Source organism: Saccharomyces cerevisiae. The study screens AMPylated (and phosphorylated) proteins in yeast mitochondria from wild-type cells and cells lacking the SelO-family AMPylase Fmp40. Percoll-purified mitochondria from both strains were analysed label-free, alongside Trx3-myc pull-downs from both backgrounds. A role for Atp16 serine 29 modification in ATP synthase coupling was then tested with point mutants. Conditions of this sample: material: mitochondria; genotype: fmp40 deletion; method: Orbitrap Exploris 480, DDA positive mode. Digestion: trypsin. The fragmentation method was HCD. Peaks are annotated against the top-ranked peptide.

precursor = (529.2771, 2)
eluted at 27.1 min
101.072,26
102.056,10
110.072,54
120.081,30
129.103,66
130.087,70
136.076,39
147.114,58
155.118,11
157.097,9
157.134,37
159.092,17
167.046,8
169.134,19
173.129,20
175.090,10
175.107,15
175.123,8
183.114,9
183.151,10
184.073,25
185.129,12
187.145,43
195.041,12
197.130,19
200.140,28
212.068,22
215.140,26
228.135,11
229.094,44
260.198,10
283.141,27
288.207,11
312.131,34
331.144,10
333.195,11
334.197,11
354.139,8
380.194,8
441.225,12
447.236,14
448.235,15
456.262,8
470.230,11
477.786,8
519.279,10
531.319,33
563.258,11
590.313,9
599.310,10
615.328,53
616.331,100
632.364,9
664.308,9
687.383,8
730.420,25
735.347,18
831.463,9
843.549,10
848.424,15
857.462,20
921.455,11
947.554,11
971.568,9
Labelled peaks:
y1 +K: 147.114
y2 +W: 333.195
y3 +N: 447.236
y5 +PA: 615.328
b2 +NN: 229.094
y1-H2O: 129.103
y1-NH3: 130.087
b2-NH3: 212.068
b3-H2O: 312.131
int PAN: 283.141
immonium W: 159.092
Putative IDs:
#1 NNTIPANWK (near certain)
Modified residues: none
Formula: C47H72N14O14
Precursor mass error: +4.2 ppm
Explained intensity: 31%
Backbone bonds with an ion: 5 of 8
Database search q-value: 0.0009
From protein: Mitochondrial inner membrane m-AAA protease component YTA12 (YTA12, P40341)
Neutral mass: 1056.540 Da